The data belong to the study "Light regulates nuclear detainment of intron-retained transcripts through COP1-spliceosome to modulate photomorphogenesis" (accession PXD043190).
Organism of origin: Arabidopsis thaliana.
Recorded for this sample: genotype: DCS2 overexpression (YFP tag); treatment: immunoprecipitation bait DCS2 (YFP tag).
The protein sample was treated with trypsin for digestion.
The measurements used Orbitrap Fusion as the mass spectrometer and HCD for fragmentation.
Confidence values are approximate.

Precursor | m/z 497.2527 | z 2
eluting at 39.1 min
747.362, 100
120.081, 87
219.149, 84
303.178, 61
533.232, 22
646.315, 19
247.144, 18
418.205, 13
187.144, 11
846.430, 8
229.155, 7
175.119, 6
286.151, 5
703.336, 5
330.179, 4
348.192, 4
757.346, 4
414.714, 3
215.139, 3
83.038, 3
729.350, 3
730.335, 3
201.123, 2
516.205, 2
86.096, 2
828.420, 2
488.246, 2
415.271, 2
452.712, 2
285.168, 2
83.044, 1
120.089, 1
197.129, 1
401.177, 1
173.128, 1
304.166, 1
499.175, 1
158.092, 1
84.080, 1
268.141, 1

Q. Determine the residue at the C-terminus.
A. Arginine (R).

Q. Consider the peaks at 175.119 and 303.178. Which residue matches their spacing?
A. Observed difference: 128.059. Matching residue: glutamine (Q). Residue mass: 128.059.

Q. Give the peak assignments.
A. [(175.119, "y1"), (303.178, "y2"), (418.205, "y3"), (533.232, "y4"), (646.315, "y5"), (747.362, "y6"), (846.430, "y7"), (247.144, "b2"), (348.192, "b3"), (158.092, "y1-NH3"), (285.168, "y2-H2O"), (286.151, "y2-NH3"), (401.177, "y3-NH3"), (516.205, "y4-NH3"), (729.350, "y6-H2O"), (730.335, "y6-NH3"), (828.420, "y7-H2O"), (414.714, "y7-H2O 2+"), (330.179, "b3-H2O"), (219.149, "a2"), (488.246, "prec-H2O 2+"), (173.128, "internal VT-CO"), (187.144, "internal TL-CO"), (197.129, "internal TL-H2O"), (201.123, "internal VT"), (215.139, "internal TL"), (86.096, "immonium L/I"), (120.081, "immonium F")]

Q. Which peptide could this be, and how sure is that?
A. FVTLDDQR 99%

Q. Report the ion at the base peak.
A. m/z 747.362 is due to y6, that is, the last 6 residues (TLDDQR), charge 1+.